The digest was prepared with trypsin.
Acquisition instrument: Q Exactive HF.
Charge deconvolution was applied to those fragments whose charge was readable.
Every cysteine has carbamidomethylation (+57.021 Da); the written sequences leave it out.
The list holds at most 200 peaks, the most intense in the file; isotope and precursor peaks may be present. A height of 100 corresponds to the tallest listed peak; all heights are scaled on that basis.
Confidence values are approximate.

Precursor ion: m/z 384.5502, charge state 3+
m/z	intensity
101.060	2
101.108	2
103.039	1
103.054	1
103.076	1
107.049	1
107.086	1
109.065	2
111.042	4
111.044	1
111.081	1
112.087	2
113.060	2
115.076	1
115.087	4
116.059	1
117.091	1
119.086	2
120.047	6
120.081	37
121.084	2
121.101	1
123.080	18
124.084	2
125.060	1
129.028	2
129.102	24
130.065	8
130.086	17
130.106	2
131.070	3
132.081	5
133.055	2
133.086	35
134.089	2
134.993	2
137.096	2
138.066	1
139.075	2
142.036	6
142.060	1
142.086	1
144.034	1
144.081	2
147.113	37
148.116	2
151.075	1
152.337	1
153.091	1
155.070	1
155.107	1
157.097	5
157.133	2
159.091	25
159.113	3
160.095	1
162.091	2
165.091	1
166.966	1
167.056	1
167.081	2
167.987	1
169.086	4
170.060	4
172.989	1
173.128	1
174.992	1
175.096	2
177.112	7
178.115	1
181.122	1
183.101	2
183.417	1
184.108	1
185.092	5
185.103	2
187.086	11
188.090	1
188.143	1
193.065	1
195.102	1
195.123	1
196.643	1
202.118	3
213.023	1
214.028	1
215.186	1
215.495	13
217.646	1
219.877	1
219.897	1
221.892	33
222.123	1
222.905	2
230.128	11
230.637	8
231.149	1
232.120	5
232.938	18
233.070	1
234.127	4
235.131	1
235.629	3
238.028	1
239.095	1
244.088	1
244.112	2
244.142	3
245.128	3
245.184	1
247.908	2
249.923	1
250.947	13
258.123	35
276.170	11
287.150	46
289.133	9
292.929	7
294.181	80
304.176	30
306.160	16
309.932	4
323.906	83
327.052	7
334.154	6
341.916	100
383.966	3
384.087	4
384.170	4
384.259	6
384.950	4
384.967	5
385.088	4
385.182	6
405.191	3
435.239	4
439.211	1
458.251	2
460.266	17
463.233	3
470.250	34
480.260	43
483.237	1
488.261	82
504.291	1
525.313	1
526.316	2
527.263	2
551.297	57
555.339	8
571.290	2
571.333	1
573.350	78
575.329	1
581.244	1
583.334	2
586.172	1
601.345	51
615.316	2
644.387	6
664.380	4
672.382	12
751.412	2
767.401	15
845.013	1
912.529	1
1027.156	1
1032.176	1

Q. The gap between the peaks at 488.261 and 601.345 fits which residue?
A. Delta = 113.084; match: leucine or isoleucine (L/I) (residue mass 113.084).

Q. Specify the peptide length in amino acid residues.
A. The peptide is 9 residues long.

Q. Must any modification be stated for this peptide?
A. No reportable modification.

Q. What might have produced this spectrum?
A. FRPSLAWFK, probability 0.99

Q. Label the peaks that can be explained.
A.
147.11  y1
294.18  y2
480.26  y3
551.30  y4
664.38  y5
751.41  y6
304.18  b2
488.26  b4
601.35  b5
672.38  b6
129.10  y1-H2O
130.09  y1-NH3
276.17  y2-H2O
463.23  y3-NH3
232.12  y3-NH3²⁺
287.15  b2-NH3
144.08  b2-NH3²⁺
470.25  b4-H2O
235.63  b4-H2O²⁺
583.33  b5-H2O
460.27  a4
573.35  a5
644.39  a6
157.10  PS-CO internal
167.08  PS-H2O internal
185.09  PS internal
230.13  AW-CO internal
258.12  AW internal
306.16  WF-CO internal
334.15  WF internal
405.19  AWF internal
101.11  K immonium
112.09  R-NH3 immonium
120.08  F immonium
159.09  W immonium
121.08  F immonium isotope
130.11  y1-H2O isotope
148.12  y1 isotope
160.10  W immonium isotope

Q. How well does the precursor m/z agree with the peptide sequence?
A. Theory gives m/z 384.5502; the error is then 0.0 ppm.

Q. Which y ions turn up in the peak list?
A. y1, y2, y3, y4, y5 and y6.

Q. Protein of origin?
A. Photosystem I P700 chlorophyll a apoprotein A2 (psaB, P29255), residues 161 to 169.

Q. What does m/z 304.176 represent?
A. You are looking at b2 at m/z 304.176, which corresponds to the first 2 residues (FR), charge 1+.